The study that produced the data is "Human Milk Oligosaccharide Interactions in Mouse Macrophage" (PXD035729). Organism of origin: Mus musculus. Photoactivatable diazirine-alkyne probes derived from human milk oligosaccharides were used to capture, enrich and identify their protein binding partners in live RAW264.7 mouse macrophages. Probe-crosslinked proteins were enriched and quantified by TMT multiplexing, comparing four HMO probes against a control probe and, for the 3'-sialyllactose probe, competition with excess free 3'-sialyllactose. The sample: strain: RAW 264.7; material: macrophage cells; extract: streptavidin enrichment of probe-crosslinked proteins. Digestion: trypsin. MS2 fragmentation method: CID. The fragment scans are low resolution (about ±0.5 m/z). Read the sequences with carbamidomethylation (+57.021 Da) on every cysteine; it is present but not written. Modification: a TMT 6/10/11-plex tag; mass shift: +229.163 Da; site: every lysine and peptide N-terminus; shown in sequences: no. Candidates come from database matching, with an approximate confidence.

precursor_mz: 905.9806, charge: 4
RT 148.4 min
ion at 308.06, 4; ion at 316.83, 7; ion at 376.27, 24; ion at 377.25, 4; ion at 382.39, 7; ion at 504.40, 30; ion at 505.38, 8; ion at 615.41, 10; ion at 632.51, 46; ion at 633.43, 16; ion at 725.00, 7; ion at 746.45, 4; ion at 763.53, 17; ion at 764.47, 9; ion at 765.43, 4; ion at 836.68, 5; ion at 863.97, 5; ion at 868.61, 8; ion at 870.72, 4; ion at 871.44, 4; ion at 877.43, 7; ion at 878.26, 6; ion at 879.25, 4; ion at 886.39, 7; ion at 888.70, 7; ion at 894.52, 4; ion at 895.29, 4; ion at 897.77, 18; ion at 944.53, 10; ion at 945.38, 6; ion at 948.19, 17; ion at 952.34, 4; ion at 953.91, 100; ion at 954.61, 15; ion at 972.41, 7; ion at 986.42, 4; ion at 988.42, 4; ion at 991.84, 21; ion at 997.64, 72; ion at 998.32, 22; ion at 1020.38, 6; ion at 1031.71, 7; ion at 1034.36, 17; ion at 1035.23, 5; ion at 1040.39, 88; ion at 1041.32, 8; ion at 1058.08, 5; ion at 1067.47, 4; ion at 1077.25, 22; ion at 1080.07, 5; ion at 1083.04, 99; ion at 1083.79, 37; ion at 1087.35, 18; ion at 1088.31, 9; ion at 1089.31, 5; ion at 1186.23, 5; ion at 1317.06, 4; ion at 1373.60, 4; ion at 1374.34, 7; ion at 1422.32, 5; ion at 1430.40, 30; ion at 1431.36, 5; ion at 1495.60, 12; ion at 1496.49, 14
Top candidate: FDGILGM[Oxidation]GYPHISVNNVLPVFDNLMQQK
Conf.: very low
Could also be: FDGILGMGYPH[Oxidation]ISVNNVLPVFDNLMQQK (very low); FDGILGMGYP[Oxidation]HISVNNVLPVFDNLMQQK (very low)
Too few site-determining ions to place the modification firmly.
Precursor neutral mass: 3619.893 Da
Assignments for the first candidate: y3 2+ (316.83); y1 (376.27); y4 2+ (382.39); y2 (504.40); y2 isotope (505.38); y3-NH3 (615.41); y3 (632.51); y3 isotope (633.43); y10 2+ (725.00); y4-NH3 (746.45); y4 (763.53); y4 isotope (764.47); b18 2+ (1087.35); b23 2+ (1373.60); b25 2+ (1495.60)